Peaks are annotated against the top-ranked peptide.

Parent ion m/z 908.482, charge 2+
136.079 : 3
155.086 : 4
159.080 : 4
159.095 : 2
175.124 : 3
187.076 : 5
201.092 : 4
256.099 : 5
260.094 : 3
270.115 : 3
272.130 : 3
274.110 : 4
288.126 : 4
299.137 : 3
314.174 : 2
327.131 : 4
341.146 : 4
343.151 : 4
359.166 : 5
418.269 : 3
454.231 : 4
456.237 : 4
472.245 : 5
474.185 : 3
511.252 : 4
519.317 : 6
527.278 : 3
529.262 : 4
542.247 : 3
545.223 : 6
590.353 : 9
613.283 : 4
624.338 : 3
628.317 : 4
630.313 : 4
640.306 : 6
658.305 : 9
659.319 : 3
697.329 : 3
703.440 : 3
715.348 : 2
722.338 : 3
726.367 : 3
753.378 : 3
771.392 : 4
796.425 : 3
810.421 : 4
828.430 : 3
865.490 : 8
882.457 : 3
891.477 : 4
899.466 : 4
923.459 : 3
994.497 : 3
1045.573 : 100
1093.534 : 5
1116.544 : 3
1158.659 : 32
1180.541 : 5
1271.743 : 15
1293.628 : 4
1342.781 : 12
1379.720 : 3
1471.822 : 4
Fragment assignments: [(159.080, "int(SA)"), (201.092, "int(AE)"), (270.115, "int(ESA-H2O)"), (272.130, "int(AEA)"), (288.126, "int(ESA)"), (314.174, "int(EAL)"), (327.131, "b4-H2O"), (418.269, "y4"), (456.237, "int(LPNM)"), (474.185, "b5"), (519.317, "y5"), (545.223, "b6"), (590.353, "y6"), (628.317, "int(PNMIAT)"), (630.313, "a7"), (658.305, "b7"), (659.319, "b7 iso1"), (703.440, "y7"), (753.378, "b8-H2O"), (771.392, "b8"), (1045.573, "y10"), (1158.659, "y11"), (1271.743, "y12"), (1342.781, "y13"), (1471.822, "y14")]
Ranked matches: {"GESAEALLPNMIATSLAK": "99%"}
Cleavages seen: 9 of 17
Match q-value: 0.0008
Source protein: Glycine--tRNA ligase beta subunit (glyS, A0A7H8UBP0)
Protein positions: 124-141
Organism: Enterobacter cloacae

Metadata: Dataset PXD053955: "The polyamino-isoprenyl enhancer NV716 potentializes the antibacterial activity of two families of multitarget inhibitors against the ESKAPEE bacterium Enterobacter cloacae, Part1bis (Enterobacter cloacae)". Organism: Enterobacter cloacae. Sample conditions: strain: ATCC 23355; material: cell lysate; extract: streptavidin enrichment of click-labelled proteins. Peptides were generated by digestion with trypsin. Instrument for these spectra: Q Exactive Plus. Where isotope peaks gave a fragment's charge, it was converted to its singly charged m/z.